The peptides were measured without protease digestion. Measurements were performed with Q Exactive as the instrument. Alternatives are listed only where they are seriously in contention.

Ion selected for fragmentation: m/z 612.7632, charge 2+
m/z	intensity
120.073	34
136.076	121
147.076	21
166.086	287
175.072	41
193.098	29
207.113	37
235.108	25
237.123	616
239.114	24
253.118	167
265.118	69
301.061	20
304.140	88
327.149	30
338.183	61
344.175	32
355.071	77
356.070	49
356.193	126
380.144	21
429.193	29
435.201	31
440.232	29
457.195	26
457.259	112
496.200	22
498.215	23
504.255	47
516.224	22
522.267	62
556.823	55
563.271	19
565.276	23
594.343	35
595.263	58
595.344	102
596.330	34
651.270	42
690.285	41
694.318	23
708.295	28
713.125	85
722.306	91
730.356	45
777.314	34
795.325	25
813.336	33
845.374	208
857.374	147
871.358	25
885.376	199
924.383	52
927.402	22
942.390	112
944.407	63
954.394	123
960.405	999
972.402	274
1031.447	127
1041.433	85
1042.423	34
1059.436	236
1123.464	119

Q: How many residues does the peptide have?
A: It has 10 residues.

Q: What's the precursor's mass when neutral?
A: 1223.512 Da [(m/z − 1.00728) × 2].

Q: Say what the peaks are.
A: immonium Y 136.076; internal SS-CO 147.076; y1 166.086; internal SS 175.072; y2-H2O 235.108; a2 237.123; y2 253.118; b2 265.118; b3 380.144; b5 651.270; a6 694.318; b6 722.306; y6 730.356; y7 845.374; a7 857.374; b7 885.376; y8-H2O 942.390; a8 944.407; b8-H2O 954.394; y8 960.405; b8 972.402; a9 1031.447; b9-H2O 1041.433; b9-NH3 1042.423; b9 1059.436; y9 1123.464

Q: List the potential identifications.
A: {"TYDDRAYSSF": "high"}

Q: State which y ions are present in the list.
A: y1, y2, y6, y7, y8 and y9.